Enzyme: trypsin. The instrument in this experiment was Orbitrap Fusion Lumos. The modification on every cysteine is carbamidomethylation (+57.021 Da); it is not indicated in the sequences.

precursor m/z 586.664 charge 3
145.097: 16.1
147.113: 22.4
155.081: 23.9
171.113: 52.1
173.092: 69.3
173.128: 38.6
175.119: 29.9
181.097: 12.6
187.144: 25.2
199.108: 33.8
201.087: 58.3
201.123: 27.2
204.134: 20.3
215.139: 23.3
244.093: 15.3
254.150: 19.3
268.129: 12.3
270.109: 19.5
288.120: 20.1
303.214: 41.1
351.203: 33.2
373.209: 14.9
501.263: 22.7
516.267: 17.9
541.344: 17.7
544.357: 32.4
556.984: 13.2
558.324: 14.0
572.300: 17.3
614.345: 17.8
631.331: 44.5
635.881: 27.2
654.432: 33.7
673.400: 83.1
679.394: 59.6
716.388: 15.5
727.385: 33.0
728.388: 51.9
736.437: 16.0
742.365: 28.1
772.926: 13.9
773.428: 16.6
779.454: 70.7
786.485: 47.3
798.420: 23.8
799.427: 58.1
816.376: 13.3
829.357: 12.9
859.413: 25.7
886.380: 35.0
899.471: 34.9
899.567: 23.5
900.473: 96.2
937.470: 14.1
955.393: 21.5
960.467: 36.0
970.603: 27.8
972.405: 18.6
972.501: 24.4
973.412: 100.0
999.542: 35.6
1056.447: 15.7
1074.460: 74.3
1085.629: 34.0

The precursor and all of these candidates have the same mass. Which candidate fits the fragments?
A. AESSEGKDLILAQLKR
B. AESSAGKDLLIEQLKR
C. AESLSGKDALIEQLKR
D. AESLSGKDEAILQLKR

Option C, AESLSGKDALIEQLKR. Matched b and y ion counts: 8 for A, 12 for B, 16 for C and 11 for D.

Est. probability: 99%
Identified fragments: {"y1": 175.119, "y2": 303.214, "y4": 544.357, "y5": 673.400, "y6": 786.485, "y7": 899.567, "y8": 970.603, "y9": 1085.629, "y11 2+": 635.881, "y12 2+": 679.394, "y14 2+": 779.454, "b2": 201.087, "b3": 288.120, "b9": 859.413, "b10": 972.501, "b14 2+": 728.388, "b3-H2O": 270.109, "a2": 173.092}
Probably co-isolated: RITIGLPASYEAKPDK (3+, m/z 587.00): y1 147.113, b5 541.344, y5 558.324, b6 654.432, y8 937.470